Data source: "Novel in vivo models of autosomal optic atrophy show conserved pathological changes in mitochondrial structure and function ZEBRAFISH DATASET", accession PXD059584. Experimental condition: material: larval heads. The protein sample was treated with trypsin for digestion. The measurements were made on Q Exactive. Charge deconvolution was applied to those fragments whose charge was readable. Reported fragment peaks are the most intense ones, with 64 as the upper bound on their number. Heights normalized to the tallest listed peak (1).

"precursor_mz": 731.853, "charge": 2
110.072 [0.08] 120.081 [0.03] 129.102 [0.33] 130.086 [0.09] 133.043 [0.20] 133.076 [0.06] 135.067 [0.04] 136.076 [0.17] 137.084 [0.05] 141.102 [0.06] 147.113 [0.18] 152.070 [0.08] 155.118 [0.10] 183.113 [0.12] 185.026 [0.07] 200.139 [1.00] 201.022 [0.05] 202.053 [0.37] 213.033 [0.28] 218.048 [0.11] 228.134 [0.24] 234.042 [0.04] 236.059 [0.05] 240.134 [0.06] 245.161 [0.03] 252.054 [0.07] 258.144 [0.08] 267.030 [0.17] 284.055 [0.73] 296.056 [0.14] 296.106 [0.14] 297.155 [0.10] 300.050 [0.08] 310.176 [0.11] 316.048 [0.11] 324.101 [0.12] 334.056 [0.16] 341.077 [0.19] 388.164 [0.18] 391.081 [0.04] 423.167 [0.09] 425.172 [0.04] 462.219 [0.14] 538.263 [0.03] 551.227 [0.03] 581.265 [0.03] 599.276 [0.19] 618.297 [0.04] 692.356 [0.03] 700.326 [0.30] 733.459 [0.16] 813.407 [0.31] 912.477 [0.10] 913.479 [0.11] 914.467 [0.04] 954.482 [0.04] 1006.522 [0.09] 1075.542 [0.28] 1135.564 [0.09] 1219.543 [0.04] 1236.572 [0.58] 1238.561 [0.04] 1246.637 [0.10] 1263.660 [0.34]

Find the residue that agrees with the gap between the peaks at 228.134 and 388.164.
The gap comes to 160.030. The residue that fits is cysteine (C) with carbamidomethylation, residue mass 160.031.

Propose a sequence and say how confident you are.
NIC(+57.02)YVITHGEEK
Confidence in the match: high

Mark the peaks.
imm. H 110.072
y(1)-H2O 129.102
y(1)-NH3 130.086
imm. C(cam) 133.043
imm. Y 136.076
y(1) 147.113
a(2) 200.139
b(2) 228.134
y(2)-H2O 258.144
b(3) 388.164
C(+57.02)YV internal 423.167
y(4) 462.219
b(4) 551.227
y(5)-H2O 581.265
y(5) 599.276
y(6) 700.326
y(7) 813.407
y(8) 912.477
y(8) M+1 913.479
y(9) 1075.542

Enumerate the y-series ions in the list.
y1, y4, y5, y6, y7, y8 and y9.

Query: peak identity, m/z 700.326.
m/z 700.326 corresponds to y(6), i.e. the last 6 residues (THGEEK), charge 1+.

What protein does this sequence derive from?
Myosin regulatory light chain 2, skeletal muscle isoform A (mylpfa, O93409), residues 156 to 167 (other genes whose proteins hold it: 1).

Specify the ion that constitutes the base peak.
At m/z 200.139 the ion is a(2), which denotes the first 2 residues (NI), charge 1+, minus CO.